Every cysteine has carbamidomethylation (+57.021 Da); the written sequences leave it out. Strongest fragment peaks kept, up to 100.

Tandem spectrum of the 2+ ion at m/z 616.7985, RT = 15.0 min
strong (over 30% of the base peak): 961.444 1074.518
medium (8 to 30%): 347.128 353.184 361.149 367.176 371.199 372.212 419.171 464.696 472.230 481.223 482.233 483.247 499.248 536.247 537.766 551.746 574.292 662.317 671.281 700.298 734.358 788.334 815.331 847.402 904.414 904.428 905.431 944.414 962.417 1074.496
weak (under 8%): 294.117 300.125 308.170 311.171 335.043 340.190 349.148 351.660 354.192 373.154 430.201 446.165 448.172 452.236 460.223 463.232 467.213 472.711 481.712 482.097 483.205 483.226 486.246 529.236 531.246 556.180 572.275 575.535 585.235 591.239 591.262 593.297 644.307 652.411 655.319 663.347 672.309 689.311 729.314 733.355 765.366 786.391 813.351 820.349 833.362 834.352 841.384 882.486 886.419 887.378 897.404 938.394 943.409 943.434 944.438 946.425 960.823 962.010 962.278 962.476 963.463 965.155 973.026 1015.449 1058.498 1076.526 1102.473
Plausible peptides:
- SAIGGNAYQHSK 99%
Molecular formula: C52H81N17O18; Calculated monoisotopic mass: 1231.5945 Da; Precursor error: -9.8 ppm; Matched intensity: 47%; Cleavages seen: 8 of 11; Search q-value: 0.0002; Specificity: one end was not made by the enzyme; Order not shown by the fragments: S1-A2, H10-K12
Assignments:
internal GGNA	300.13
b4-H2O	311.17
internal NAY	349.15
y3-H2O	353.18
y6^2	367.18
y3	371.20
y9-H2O^2	472.23
y9-NH3^2	472.71
y9^2	481.22
b6-H2O	482.23
b6-NH3	483.23
y4	499.25
y10^2	537.77
y5-H2O	644.31
y5	662.32
y6	733.36
b8	734.36
y7	847.40
y8-H2O	886.42
y8-NH3	887.38
y8	904.43
y9-H2O	943.43
y9-NH3	944.41
y9-H2O M+1	944.44
y9	961.44
y10	1074.52

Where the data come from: Sample details: organism: Macaca fascicularis; material: sperm. The proteins underwent trypsin digestion. The instrument used was timsTOF Pro.